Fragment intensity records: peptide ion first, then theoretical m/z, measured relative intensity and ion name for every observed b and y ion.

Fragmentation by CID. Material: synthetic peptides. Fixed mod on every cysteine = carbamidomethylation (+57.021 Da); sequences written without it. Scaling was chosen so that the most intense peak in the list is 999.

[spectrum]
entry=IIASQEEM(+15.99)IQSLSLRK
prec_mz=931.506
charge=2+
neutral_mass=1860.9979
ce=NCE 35
298.21,68 <b3>
303.21,75 <y2>
385.24,68 <b4>
416.30,182 <y3>
503.33,538 <y4>
513.30,124 <b5>
546.32,90 <y9²⁺>
616.41,193 <y5>
642.35,142 <b6>
675.36,147 <y11²⁺>
703.45,812 <y6>
739.39,105 <y12²⁺>
771.39,183 <b7>
782.90,467 <y13²⁺>
818.42,999 <y14²⁺>
831.50,802 <y7>
858.45,263 <b15²⁺>
874.96,166 <y15²⁺>
918.42,195 <b8>
944.59,257 <y8>
1031.51,136 <b9>
1091.62,219 <y9>
1159.57,143 <b10>
1220.67,319 <y10>
1246.60,42 <b11>
1349.71,313 <y11>
1359.68,93 <b12>
1477.77,124 <y12>
1559.80,55 <b14>
1564.80,53 <y13>
1635.84,103 <y14>
1715.90,80 <b15>

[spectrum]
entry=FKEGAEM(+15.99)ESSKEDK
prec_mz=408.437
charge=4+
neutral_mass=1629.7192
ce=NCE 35
138.59,1 <b2²⁺>
147.11,42 <y1>
196.09,4 <y3²⁺>
203.11,2 <b3²⁺>
231.62,42 <b4²⁺>
260.14,11 <y4²⁺>
262.14,127 <y2>
267.14,144 <b5²⁺>
276.17,107 <b2>
303.66,26 <y5²⁺>
323.81,44 <y8³⁺>
331.66,108 <b6²⁺>
347.17,154 <y6²⁺>
366.83,59 <y9³⁺>
390.50,64 <y10³⁺>
391.18,54 <y3>
405.18,1 <b7²⁺>
405.21,1 <b3>
411.70,48 <y7²⁺>
414.19,22 <b11³⁺>
452.53,19 <y12³⁺>
457.20,60 <b12³⁺>
462.23,39 <b4>
469.70,23 <b8²⁺>
495.55,999 <b13³⁺>
513.22,17 <b9²⁺>
519.28,19 <y4>
533.27,80 <b5>
549.73,339 <y9²⁺>
585.25,15 <y10²⁺>
606.31,18 <y5>
613.76,20 <y11²⁺>
620.78,21 <b11²⁺>
662.31,31 <b6>
678.29,43 <y12²⁺>
685.30,8 <b12²⁺>
693.34,22 <y6>
742.33,1 <y13²⁺>
809.35,3 <b7>
822.38,7 <y7>
938.39,1 <b8>
969.42,1 <y8>
1025.42,1 <b9>
1112.46,1 <b10>

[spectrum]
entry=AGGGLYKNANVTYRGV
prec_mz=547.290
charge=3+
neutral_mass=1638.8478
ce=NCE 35
166.11,1 <y3²⁺>
175.11,4 <y2>
186.09,19 <b3>
243.11,20 <b4>
247.64,5 <y4²⁺>
298.16,67 <y5²⁺>
324.18,1 <b7²⁺>
331.21,36 <y3>
347.70,46 <y6²⁺>
356.19,152 <b5>
381.20,11 <b8²⁺>
404.72,36 <y7²⁺>
416.72,50 <b9²⁺>
440.24,41 <y8²⁺>
473.74,212 <b10²⁺>
494.27,414 <y4>
497.26,11 <y9²⁺>
519.26,110 <b6>
523.27,385 <b11²⁺>
561.31,117 <y10²⁺>
573.80,82 <b12²⁺>
595.32,999 <y5>
642.84,413 <y11²⁺>
647.35,23 <b7>
655.33,14 <b13²⁺>
694.39,181 <y6>
699.38,98 <y12²⁺>
727.89,40 <y13²⁺>
733.38,50 <b14²⁺>
756.40,187 <y14²⁺>
761.39,40 <b8>
784.91,77 <y15²⁺>
808.43,72 <y7>
832.43,67 <b9>
879.47,6 <y8>
946.47,79 <b10>
993.51,3 <y9>
1045.54,27 <b11>
1121.61,1 <y10>
1146.59,1 <b12>
1284.67,1 <y11>

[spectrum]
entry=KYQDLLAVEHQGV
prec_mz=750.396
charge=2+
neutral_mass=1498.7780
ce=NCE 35
292.17,63 <b2>
303.17,92 <y3>
370.19,1 <y7²⁺>
381.21,12 <b6²⁺>
416.73,8 <b7²⁺>
420.22,61 <b3>
440.23,323 <y4>
483.27,11 <y9²⁺>
530.79,10 <b9²⁺>
535.25,446 <b4>
569.27,526 <y5>
599.32,267 <b10²⁺>
604.82,55 <y11²⁺>
648.34,222 <b5>
663.35,999 <b11²⁺>
668.34,527 <y6>
686.35,172 <y12²⁺>
691.86,473 <b12²⁺>
739.37,656 <y7>
761.42,319 <b6>
832.46,437 <b7>
852.46,420 <y8>
931.52,818 <b8>
965.54,553 <y9>
1060.57,440 <b9>
1080.57,196 <y10>
1197.63,459 <b10>
1208.63,141 <y11>
1325.68,2 <b11>
1371.69,206 <y12>

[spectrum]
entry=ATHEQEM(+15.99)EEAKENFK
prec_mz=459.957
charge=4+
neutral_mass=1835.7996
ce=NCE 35
147.11,22 <y1>
155.58,7 <b3²⁺>
173.09,42 <b2>
204.62,6 <y3²⁺>
220.10,28 <b4²⁺>
222.46,8 <y5³⁺>
246.14,1 <y6³⁺>
269.14,5 <y4²⁺>
284.13,94 <b5²⁺>
294.18,28 <y2>
310.15,67 <b3>
332.17,38 <y8³⁺>
333.18,47 <y5²⁺>
348.65,181 <b6²⁺>
408.22,65 <y3>
424.19,14 <y10³⁺>
466.88,23 <y11³⁺>
477.20,13 <b12³⁺>
486.69,109 <b8²⁺>
497.75,639 <y8²⁺>
509.89,71 <y12³⁺>
515.22,7 <b13³⁺>
537.27,193 <y4>
551.21,270 <b9²⁺>
564.24,24 <b14³⁺>
567.25,237 <b5>
571.26,999 <y9²⁺>
586.73,270 <b10²⁺>
635.78,671 <y10²⁺>
650.78,13 <b11²⁺>
665.36,24 <y5>
696.29,129 <b6>
699.81,47 <y11²⁺>
715.30,17 <b12²⁺>
736.40,43 <y6>
764.34,106 <y12²⁺>
772.32,70 <b13²⁺>
843.33,29 <b7>
845.85,10 <b14²⁺>
865.44,12 <y7>
883.39,2 <y14²⁺>
972.37,16 <b8>
994.48,3 <y8>
1101.42,3 <b9>
1172.45,5 <b10>
1270.56,1 <y10>

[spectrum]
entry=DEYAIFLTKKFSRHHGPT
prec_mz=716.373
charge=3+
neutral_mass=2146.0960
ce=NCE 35
206.10,1 <y4²⁺>
217.12,63 <y2>
245.08,130 <b2>
274.14,21 <y3>
352.68,4 <y6²⁺>
396.20,4 <y7²⁺>
408.14,161 <b3>
411.20,80 <y4>
469.73,35 <y8²⁺>
479.18,184 <b4>
533.78,51 <y9²⁺>
541.28,4 <b9²⁺>
548.26,20 <y5>
592.26,56 <b5>
597.83,70 <y10²⁺>
605.33,3 <b10²⁺>
648.35,140 <y11²⁺>
704.36,57 <y6>
704.89,221 <y12²⁺>
722.38,2 <b12²⁺>
739.33,24 <b6>
778.43,879 <y13²⁺>
791.39,46 <y7>
800.43,29 <b13²⁺>
834.97,793 <y14²⁺>
852.41,28 <b7>
868.96,190 <b14²⁺>
870.49,936 <y15²⁺>
937.49,318 <b15²⁺>
938.46,118 <y8>
952.02,999 <y16²⁺>
953.46,414 <b8>
966.00,285 <b16²⁺>
1014.53,12 <b17²⁺>
1016.54,9 <y17²⁺>
1066.55,16 <y9>
1081.56,3 <b9>
1194.65,9 <y10>
1209.65,11 <b10>
1295.70,1 <y11>
1356.72,4 <b11>

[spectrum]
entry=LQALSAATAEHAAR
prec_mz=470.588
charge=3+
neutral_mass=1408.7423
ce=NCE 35
159.10,1 <y3²⁺>
175.12,6 <y1>
227.63,4 <y4²⁺>
242.15,197 <b2>
246.16,3 <y2>
292.15,1 <y5²⁺>
313.19,56 <b3>
317.19,7 <y3>
327.67,6 <y6²⁺>
378.19,15 <y7²⁺>
413.71,28 <y8²⁺>
426.27,18 <b4>
449.23,55 <y9²⁺>
454.25,14 <y4>
492.75,151 <y10²⁺>
513.30,4 <b5>
547.29,3 <b11²⁺>
549.29,144 <y11²⁺>
582.80,1 <b12²⁺>
583.29,16 <y5>
584.81,999 <y12²⁺>
648.84,92 <y13²⁺>
654.33,17 <y6>
655.38,7 <b7>
755.38,12 <y7>
756.43,7 <b8>
826.42,7 <y8>
827.46,3 <b9>
897.45,1 <y9>
956.50,1 <b10>
984.49,3 <y10>
1093.56,1 <b11>
1097.57,1 <y11>

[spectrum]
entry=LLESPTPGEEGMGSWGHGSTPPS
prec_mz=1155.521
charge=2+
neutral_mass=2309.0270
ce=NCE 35
356.22,7 <b3>
401.20,26 <y4>
443.25,32 <b4>
488.24,8 <y5>
535.24,7 <y11²⁺>
540.30,24 <b5>
545.26,19 <y6>
600.76,9 <y12²⁺>
629.27,16 <y13²⁺>
641.35,212 <b6>
682.32,37 <y7>
693.79,9 <y14²⁺>
738.40,4 <b7>
739.34,133 <y8>
758.31,21 <y15²⁺>
786.82,21 <y16²⁺>
795.42,27 <b8>
835.35,265 <y17²⁺>
883.40,24 <b17²⁺>
885.87,69 <y18²⁺>
924.47,127 <b9>
925.42,253 <y9>
934.40,647 <y19²⁺>
955.42,66 <b19²⁺>
977.92,765 <y20²⁺>
1005.95,277 <b20²⁺>
1012.45,84 <y10>
1042.44,189 <y21²⁺>
1053.51,223 <b10>
1069.47,305 <y11>
1103.00,122 <b22²⁺>
1110.53,80 <b11>
1200.51,51 <y12>
1241.57,175 <b12>
1257.53,294 <y13>
1298.59,46 <b13>
1385.63,72 <b14>
1386.57,187 <y14>
1515.62,57 <y15>
1571.70,96 <b15>
1628.73,7 <b16>
1669.69,999 <y17>
1765.79,74 <b17>
1770.74,60 <y18>
1822.81,32 <b18>
1867.79,117 <y19>
1954.82,23 <y20>

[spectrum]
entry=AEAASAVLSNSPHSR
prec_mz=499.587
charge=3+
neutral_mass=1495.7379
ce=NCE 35
175.12,3 <y1>
200.11,1 <y3²⁺>
201.09,134 <b2>
248.63,4 <y4²⁺>
262.15,2 <y2>
272.12,38 <b3>
292.15,3 <y5²⁺>
343.16,32 <b4>
349.17,16 <y6²⁺>
392.69,51 <y7²⁺>
399.21,12 <y3>
430.19,14 <b5>
449.23,48 <y8²⁺>
496.26,1 <y4>
534.28,64 <y10²⁺>
577.80,165 <y11²⁺>
583.29,11 <y5>
600.30,13 <b7>
613.32,169 <y12²⁺>
618.30,1 <b13²⁺>
648.84,999 <y13²⁺>
697.34,8 <y6>
713.36,38 <y14²⁺>
713.38,38 <b8>
784.37,24 <y7>
800.41,4 <b9>
897.45,5 <y8>
914.46,2 <b10>
996.52,1 <y9>
1001.49,1 <b11>

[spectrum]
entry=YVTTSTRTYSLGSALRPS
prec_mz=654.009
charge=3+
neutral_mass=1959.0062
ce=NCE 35
203.10,55 <y2>
263.14,46 <b2>
272.17,1 <y5²⁺>
315.68,3 <y6²⁺>
344.19,3 <y7²⁺>
359.20,64 <y3>
364.19,13 <b3>
400.73,10 <y8²⁺>
405.21,7 <b7²⁺>
444.25,10 <y9²⁺>
455.74,9 <b8²⁺>
465.23,4 <b4>
472.29,191 <y4>
525.78,12 <y10²⁺>
537.27,29 <b9²⁺>
543.32,59 <y5>
552.27,11 <b5>
576.31,11 <y11²⁺>
580.78,75 <b10²⁺>
630.36,97 <y6>
637.32,112 <b11²⁺>
665.84,27 <b12²⁺>
687.38,187 <y7>
704.88,41 <y13²⁺>
709.35,78 <b13²⁺>
744.87,127 <b14²⁺>
748.40,49 <y14²⁺>
798.92,50 <y15²⁺>
800.46,26 <y8>
801.41,100 <b15²⁺>
809.42,11 <b7>
849.44,394 <y16²⁺>
879.46,999 <b16²⁺>
887.49,30 <y9>
910.46,20 <b8>
1050.56,2 <y10>
1073.53,13 <b9>
1151.61,1 <y11>
1160.56,18 <b10>
1273.64,6 <b11>
1307.71,1 <y12>
1330.66,1 <b12>
1417.70,1 <b13>
1488.73,1 <b14>

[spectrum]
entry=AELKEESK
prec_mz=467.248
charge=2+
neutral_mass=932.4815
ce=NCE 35
147.11,228 <y1>
201.09,523 <b2>
234.14,46 <y2>
286.16,22 <b5²⁺>
314.17,33 <b3>
350.68,36 <b6²⁺>
363.19,999 <y3>
367.21,107 <y6²⁺>
394.20,65 <b7²⁺>
431.73,148 <y7²⁺>
442.27,123 <b4>
492.23,116 <y4>
571.31,302 <b5>
620.33,21 <y5>
700.35,26 <b6>
733.41,82 <y6>
787.38,138 <b7>